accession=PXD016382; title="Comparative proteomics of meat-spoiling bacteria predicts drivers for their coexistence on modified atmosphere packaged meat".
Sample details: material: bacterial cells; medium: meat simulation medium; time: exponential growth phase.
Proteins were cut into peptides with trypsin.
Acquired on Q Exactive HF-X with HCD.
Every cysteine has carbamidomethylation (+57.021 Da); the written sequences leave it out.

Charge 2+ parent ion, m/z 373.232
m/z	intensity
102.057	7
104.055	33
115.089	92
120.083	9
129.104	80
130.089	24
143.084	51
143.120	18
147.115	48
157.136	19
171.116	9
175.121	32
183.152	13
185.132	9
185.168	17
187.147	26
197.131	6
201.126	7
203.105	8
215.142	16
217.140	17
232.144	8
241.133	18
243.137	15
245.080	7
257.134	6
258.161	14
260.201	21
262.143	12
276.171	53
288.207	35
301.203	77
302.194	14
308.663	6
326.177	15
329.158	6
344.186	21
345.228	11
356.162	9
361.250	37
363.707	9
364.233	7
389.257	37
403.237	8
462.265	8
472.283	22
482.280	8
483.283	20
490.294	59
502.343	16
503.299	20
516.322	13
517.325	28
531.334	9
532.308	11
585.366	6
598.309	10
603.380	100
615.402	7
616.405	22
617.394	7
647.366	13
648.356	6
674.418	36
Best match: AAIETLK
Probability: 99%
Modifications: none
Molecular formula: C33H60N8O11
Calculated monoisotopic mass: 744.4382 Da
Protein match: Ribulose-phosphate 3-epimerase (rpe, A0A1D2LDR8)
Location: 207-213
Organism: Brochothrix thermosphacta
Neutral mass: 744.449 Da
Order not shown by the fragments: none
Annotated peaks: 102.057 (imm. E) | 115.089 (a2) | 129.104 (y1-H2O) | 130.089 (y1-NH3) | 143.084 (b2) | 147.115 (y1) | 260.201 (y2) | 302.194 (y5²⁺) | 326.177 (int IET-H2O) | 344.186 (int IET) | 361.250 (y3) | 472.283 (y4-H2O) | 490.294 (y4) | 585.366 (y5-H2O) | 603.380 (y5) | 674.418 (y6)